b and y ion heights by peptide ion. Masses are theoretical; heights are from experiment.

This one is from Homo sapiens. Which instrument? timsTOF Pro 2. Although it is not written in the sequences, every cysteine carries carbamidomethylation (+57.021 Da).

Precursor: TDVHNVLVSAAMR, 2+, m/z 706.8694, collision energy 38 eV
306.159	67	y2
535.266	75	y5
567.252	25	b5
634.334	58	y6
666.321	42	b6
747.418	100	y7
846.487	44	y8
878.473	25	b8
960.530	85	y9
1097.588	18	y10

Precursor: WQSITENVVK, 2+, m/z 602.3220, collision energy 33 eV
459.293	77	y4
588.335	41	y5
689.383	86	y6
802.467	42	y7
889.499	100	y8
958.463	27	b8
1017.557	50	y9

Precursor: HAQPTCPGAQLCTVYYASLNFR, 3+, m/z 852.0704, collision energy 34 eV
322.187	78	y2
337.162	100	b3
436.230	47	y3
535.262	60	b5
549.314	62	y4
581.277	98	b11++
617.317	63	y10++
636.346	65	y5
661.292	60	b12++
695.293	53	b6
707.383	58	y6
711.816	42	b13++
761.350	87	b14++
842.882	61	b15++
849.367	51	b8
853.422	19	y14++
870.447	44	y7
920.404	35	b9
924.414	62	b16++
959.932	49	b17++
1003.448	63	b18++
1033.510	49	y8
1048.463	27	b10
1117.012	48	b20++
1132.579	32	y9
1161.547	17	b11
1233.626	40	y10
1393.657	42	y11

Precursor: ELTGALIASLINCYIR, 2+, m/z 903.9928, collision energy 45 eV
451.266	24	y3
472.240	30	b5
585.324	56	b6
698.408	40	b7
725.340	39	y5
769.445	23	b8
838.424	100	y6
951.508	30	y7
969.562	17	b10
1038.540	29	y8
1109.577	27	y9
1222.661	25	y10
1335.745	23	y11

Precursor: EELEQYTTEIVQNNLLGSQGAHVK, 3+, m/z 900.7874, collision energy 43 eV
259.092	86	b2
372.177	49	b3
448.751	32	y9++
501.219	50	b4
511.299	59	y5
629.278	57	b5
639.357	53	y6
683.365	50	y13++
726.389	33	y7
732.900	57	y14++
783.411	100	y8
792.341	56	b6
896.495	35	y9
955.010	21	y18++
994.436	21	b8
1009.579	51	y10
1036.542	75	y19++
1100.572	64	y20++
1123.479	53	b9
1123.622	24	y11
1165.093	32	y21++
1237.665	40	y12
1365.723	24	y13

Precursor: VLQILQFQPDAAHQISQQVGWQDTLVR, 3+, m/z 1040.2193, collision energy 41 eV
488.319	86	y4
567.386	94	b5
695.445	76	b6
731.405	36	y6
842.513	46	b7
970.572	64	b8
1073.574	9	y9
1075.043	95	y19++
1201.632	31	y10
1212.606	100	y21++
1253.689	54	b11

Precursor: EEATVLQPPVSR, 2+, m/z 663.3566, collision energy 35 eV
259.092	24	b2
330.130	27	b3
431.177	19	b4
458.272	16	y4
530.246	24	b5
555.325	100	y5
683.383	70	y6
771.388	17	b7
796.468	37	y7
868.441	26	b8
895.536	17	y8
996.584	33	y9
1067.621	24	y10

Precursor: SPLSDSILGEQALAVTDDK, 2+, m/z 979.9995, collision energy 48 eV
262.140	100	y2
500.235	69	b5
577.283	27	y5
700.351	66	b7
813.435	55	b8
870.457	68	b9
960.500	70	y9
1089.542	78	y10
1146.564	98	y11

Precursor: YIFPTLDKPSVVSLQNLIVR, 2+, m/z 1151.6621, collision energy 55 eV
277.155	52	b2
424.223	57	b3
521.276	100	b4
735.408	34	b6
742.457	30	y6
850.435	32	b7
942.573	20	y8
978.529	29	b8
1041.641	42	y9
1075.582	15	b9
1140.710	95	y10
1227.742	54	y11
1324.795	34	y12
1452.890	15	y13